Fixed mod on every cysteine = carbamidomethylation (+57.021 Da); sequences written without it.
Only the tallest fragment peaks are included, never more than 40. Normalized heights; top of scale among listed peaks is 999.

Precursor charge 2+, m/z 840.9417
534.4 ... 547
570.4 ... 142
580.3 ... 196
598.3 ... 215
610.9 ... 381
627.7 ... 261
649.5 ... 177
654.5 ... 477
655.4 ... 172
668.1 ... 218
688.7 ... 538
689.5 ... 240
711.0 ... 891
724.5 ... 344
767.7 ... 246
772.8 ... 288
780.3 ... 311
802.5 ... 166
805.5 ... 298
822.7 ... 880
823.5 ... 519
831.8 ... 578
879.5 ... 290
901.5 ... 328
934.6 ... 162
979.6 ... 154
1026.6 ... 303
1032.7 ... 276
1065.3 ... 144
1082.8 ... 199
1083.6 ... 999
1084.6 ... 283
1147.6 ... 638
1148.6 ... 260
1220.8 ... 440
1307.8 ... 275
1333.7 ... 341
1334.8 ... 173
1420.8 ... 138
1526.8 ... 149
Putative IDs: {"FLLSHGFVMDGEGK(+8)K(+8)": "near certain, 99%"}
Modified residues: a heavy SILAC label on K14 and a heavy SILAC label on K15
Molecular formula: C64[13C]12H117N15[15N]4O21S
Backbone bonds with an ion: 12 of 14
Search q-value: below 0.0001
Protein match: Isoleucine--tRNA ligase (ileS, A6QG93)
Position in protein: 581-595
Measured neutral mass: 1679.869 Da
Residues the ladder does not order: G11-E12, G13-K14
Peak identities: 534.4 y5, 570.4 a5, 580.3 b5-H2O, 598.3 b5, 610.9 y11^2, 649.5 y6, 654.5 y12^2, 655.4 b6, 711.0 y13^2, 767.7 y14^2, 780.3 y7, 802.5 b7, 831.8 precursor-H2O^2, 879.5 y8, 901.5 b8, 1026.6 y9, 1032.7 b9, 1083.6 y10, 1084.6 y10 M+1, 1147.6 b10, 1148.6 b10 M+1, 1220.8 y11, 1307.8 y12, 1333.7 b12, 1334.8 b12 M+1, 1420.8 y13, 1526.8 b14

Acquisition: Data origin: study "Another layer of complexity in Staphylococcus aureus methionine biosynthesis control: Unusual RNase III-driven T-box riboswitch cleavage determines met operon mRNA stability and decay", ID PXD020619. The sample derives from Staphylococcus aureus subsp. aureus str. Newman. The sample: strain: Newman; material: cells; medium: chemically defined medium without methionine; treatment: methionine addition after methionine deprivation; dose: 10 mM methionine. Digestion enzyme: trypsin. Fragments were measured at unit resolution, so match them within 0.5 m/z.